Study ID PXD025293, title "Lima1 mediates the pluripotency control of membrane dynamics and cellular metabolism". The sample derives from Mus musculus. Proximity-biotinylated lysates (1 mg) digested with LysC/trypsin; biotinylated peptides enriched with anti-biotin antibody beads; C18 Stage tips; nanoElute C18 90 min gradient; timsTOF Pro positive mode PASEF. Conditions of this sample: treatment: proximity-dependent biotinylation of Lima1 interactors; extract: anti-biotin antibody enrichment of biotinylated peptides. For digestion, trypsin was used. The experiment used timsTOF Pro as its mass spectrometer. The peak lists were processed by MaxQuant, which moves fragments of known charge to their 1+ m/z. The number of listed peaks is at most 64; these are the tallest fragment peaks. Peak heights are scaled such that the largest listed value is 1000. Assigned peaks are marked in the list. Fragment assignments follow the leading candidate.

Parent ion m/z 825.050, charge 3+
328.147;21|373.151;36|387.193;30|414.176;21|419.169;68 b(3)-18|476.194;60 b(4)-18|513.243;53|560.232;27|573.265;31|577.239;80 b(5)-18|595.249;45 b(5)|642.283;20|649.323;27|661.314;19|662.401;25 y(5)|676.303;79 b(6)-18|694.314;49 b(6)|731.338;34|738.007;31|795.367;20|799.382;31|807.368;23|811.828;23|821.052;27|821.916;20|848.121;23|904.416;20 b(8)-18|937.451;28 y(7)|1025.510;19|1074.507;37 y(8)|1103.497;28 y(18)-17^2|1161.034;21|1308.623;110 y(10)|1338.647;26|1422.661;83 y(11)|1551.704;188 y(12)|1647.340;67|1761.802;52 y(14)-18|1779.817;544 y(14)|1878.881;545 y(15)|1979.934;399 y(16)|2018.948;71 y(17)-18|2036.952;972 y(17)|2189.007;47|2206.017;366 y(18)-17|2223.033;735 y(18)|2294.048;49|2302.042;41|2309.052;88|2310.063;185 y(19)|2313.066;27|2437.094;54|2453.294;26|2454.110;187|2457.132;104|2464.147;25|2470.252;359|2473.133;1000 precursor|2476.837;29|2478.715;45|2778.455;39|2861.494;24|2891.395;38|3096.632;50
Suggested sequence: YSWGTVEVENPHHC(+57.02)DFLNLR (confidence 99%)
Monoisotopic mass: 2472.1281 Da | Explained intensity: 75% | Bonds covered: 12 of 19 | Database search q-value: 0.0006 | Source protein: Septin-1 (Septin1, P42209) | Location: 246-265 | Species: Mus musculus | Neutral mass: 2472.128 Da